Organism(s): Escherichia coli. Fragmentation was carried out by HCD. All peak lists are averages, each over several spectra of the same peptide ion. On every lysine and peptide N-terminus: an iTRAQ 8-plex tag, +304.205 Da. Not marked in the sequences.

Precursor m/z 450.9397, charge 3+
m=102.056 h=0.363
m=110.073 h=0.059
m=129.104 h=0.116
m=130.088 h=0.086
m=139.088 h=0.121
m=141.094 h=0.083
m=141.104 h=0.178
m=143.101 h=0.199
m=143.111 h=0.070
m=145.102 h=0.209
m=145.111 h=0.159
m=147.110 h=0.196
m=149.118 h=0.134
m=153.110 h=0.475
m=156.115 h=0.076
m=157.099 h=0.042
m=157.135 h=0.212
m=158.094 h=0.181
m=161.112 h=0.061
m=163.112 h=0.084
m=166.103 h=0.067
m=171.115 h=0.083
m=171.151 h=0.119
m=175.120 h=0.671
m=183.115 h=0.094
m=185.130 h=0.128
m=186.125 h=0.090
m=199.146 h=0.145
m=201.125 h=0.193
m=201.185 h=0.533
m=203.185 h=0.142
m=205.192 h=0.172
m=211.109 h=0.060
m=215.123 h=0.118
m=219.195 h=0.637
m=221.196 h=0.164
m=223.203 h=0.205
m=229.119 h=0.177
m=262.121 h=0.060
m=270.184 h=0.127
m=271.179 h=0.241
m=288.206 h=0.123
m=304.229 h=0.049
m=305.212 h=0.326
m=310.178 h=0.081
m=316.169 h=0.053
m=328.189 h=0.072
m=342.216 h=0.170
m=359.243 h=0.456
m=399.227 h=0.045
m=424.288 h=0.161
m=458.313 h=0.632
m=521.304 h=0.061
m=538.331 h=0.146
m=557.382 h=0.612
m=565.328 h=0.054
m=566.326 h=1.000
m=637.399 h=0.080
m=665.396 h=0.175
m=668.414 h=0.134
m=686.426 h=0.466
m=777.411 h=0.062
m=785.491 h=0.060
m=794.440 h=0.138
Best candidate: FNVEVVAIR (confidence 0.99)
Mods: only the fixed ones
Elemental formula: C55[13C]7H103N16[15N]O16
Calculated monoisotopic mass: 1349.7974 Da
Intensity explained: 61%
Backbone bonds with an ion: 7 of 8
Species: Escherichia coli
Residues whose order the peaks leave open: F1-N2
Annotation: immonium E 102.06, AI-CO internal 157.14, y(1)-NH3+ 158.09, VA internal 171.12, VV-CO internal 171.15, y(1)+ 175.12, AI internal 185.13, VV internal 199.15, VE-CO internal 201.13, VE-H2O internal 211.11, VE internal 229.12, VVA internal 270.18, y(2)-NH3+ 271.18, y(2)+ 288.21, cleaved tag 305.21, VEV-H2O internal 310.18, VEV internal 328.19, y(3)-NH3+ 342.22, y(3)+ 359.24, EVVA internal 399.23, a(1)+ 424.29, y(4)+ 458.31, a(2)+ 538.33, y(5)+ 557.38, b(2)+ 566.33, a(3)+ 637.40, b(3)+ 665.40, y(6)-H2O+ 668.41, y(6)+ 686.43, b(4)-NH3+ 777.41, y(7)+ 785.49, b(4)+ 794.44